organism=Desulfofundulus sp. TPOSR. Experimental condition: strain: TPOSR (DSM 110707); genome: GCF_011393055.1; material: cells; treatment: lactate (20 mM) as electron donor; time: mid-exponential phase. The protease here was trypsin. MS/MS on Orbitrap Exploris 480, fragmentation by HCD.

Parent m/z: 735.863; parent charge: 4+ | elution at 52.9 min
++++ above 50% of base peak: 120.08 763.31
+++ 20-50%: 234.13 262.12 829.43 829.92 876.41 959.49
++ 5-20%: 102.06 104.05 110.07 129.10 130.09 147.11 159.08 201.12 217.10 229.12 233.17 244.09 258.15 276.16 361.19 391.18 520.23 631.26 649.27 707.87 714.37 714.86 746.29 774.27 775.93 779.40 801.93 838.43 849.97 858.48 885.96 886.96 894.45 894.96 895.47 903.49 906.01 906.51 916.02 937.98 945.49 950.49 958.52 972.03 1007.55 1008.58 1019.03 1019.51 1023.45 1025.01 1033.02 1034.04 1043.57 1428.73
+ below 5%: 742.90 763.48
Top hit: NFVETEDKLIHTFTLEFLNEEDEK
Conf.: 99%
Modifications: none | Formula: C132H198N30O46 | Monoisotopic mass: 2939.4076 Da | Matched intensity: 75% | Backbone bonds with an ion: 13 of 23 | From protein: NAD(P)H-flavin reductase (SAMN02745219_00969, A0A1M6DM10) | Residues the ladder does not order: N1-F2, E4-T12, F13-T14
Explained peaks: 147.11 [y(1)]; 276.16 [y(2)]; 391.18 [y(3)]; 520.23 [y(4)]; 649.27 [y(5)]; 763.31 [y(6)]; 876.41 [y(7)]; 1023.45 [y(8)]; 262.12 [b(2)]; 361.19 [b(3)]; 714.37 [b(12)^2]; 838.43 [b(14)^2]; 894.96 [b(15)^2]; 959.49 [b(16)^2]; 1033.02 [b(17)^2]; 129.10 [y(1)-18]; 130.09 [y(1)-17]; 258.15 [y(2)-18]; 631.26 [y(5)-18]; 746.29 [y(6)-17]; 779.40 [b(13)-17^2]; 829.43 [b(14)-18^2]; 829.92 [b(14)-17^2]; 885.96 [b(15)-18^2]; 950.49 [b(16)-18^2]; 234.13 [a(2)]; 201.12 [int VE-28]; 229.12 [int VE]; 244.09 [int NE]; 102.06 [E immonium]; 110.07 [H immonium]; 120.08 [F immonium]; 714.86 [b(12)^2 M+1]; 895.47 [b(15)^2 M+1]